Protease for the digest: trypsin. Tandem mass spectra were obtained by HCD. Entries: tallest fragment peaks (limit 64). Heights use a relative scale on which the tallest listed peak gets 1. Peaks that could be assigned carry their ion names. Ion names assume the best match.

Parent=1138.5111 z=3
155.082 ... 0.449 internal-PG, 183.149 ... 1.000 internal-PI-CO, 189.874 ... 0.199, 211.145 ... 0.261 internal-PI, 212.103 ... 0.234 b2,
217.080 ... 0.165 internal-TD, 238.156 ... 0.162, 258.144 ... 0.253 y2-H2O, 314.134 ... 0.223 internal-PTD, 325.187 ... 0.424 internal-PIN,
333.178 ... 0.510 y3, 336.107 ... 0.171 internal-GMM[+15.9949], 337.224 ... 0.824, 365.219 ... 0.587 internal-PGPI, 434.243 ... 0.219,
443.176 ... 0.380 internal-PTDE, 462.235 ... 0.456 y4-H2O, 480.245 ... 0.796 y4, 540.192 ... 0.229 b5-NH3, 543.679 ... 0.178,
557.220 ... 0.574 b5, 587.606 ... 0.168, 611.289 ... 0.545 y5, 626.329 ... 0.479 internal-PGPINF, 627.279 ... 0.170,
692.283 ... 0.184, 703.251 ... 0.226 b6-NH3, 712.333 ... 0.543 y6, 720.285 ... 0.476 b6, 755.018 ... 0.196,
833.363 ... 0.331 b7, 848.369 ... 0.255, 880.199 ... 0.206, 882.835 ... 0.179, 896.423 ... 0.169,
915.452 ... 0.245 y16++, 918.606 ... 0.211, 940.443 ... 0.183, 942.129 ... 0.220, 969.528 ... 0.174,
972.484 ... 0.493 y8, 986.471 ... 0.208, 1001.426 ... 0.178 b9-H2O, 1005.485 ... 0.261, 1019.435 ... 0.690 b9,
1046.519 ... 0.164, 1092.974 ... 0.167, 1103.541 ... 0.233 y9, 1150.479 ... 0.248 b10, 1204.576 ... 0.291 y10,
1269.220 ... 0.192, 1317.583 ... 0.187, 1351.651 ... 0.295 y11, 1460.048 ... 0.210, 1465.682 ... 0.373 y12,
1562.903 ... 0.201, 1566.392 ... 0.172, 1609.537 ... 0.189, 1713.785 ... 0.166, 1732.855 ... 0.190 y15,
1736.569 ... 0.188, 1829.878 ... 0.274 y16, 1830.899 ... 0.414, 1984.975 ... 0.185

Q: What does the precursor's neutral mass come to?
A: First m/z − 1.00728, then × 3: 3412.511 Da.

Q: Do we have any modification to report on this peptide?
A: Yes. To report: oxidation on M11.

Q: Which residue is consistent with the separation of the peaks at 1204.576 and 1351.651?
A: Observed difference: 147.075. Matching residue: phenylalanine (F). Residue mass: 147.068.

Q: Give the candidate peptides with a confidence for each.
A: NPTDEYLEGMM[+15.9949]SEAPGPINFTMFLTMFGEK
Confidence: high, 90%
Not ruled out: NPTDEYLEGM[+15.9949]MSEAPGPINFTMFLTMFGEK - very low, 5%
Positional isomers that this scan does not fully resolve.

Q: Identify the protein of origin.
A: Myosin regulatory light polypeptide 9 (MYL9, P24844), residues 64 to 93.

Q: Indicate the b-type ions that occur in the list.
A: b2, b5, b6, b7, b9 and b10.

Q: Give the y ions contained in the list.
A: y3, y4, y5, y6, y8, y9, y10, y11, y12, y15 and y16.